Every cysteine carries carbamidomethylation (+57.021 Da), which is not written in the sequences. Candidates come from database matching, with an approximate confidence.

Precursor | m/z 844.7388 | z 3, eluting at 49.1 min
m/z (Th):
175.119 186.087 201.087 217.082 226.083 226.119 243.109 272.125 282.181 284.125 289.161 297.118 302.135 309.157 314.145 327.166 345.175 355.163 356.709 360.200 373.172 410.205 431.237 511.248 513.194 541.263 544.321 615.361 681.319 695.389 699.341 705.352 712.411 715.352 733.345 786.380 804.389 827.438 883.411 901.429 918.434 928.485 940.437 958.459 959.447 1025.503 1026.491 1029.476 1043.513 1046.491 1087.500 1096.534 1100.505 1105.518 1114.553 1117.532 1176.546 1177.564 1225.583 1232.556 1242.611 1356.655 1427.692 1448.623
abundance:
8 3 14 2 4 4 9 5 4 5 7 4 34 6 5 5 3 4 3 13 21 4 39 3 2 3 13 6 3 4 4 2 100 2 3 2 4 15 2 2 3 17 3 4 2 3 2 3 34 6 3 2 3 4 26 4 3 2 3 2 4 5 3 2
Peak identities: y1+ 175.119, y2+ 289.161, y3+ 360.200, y4+ 431.237, y5+ 544.321, y6+ 615.361, y7+ 712.411, y7++ 356.709, y8+ 827.438, y9+ 928.485, y10+ 1043.513, y11+ 1114.553, y12+ 1242.611, y13+ 1356.655, y14+ 1427.692, b3+ 302.135, b4+ 373.172, b6+ 541.263, b10+ 901.429, b12+ 1105.518, b13+ 1176.546, y7-NH3+ 695.389, y10-H2O+ 1025.503, y10-NH3+ 1026.491, y11-H2O+ 1096.534, y12-NH3+ 1225.583, y19-NH3++ 959.447, b3-H2O+ 284.125, b4-H2O+ 355.163, b8-H2O+ 681.319, b10-H2O+ 883.411, b11-H2O+ 940.437, b12-H2O+ 1087.500, a4+ 345.175, internal AN 186.087, internal AE 201.087, internal DT 217.082, internal PAG 226.119, internal NQ 243.109, internal AEA 272.125, internal PAI 282.181, internal ANQ 314.145, internal PAGT 327.166
Peptide call: TAEAPAGTTTGFANQADTDPAIAANR
Estimated probability: 0.99
Alternatives: none found
PTMs: none; Formula: C105H166N32O41; Precursor error: +2.3 ppm; Explained intensity: 87%; Backbone bonds with an ion: 18 of 25; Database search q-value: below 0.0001

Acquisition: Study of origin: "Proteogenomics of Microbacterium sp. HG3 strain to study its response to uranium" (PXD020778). The sample was prepared from Microbacterium sp. Conditions of this sample: strain: HG3. Proteolytic enzyme: trypsin. Instrument for these spectra: Q Exactive HF.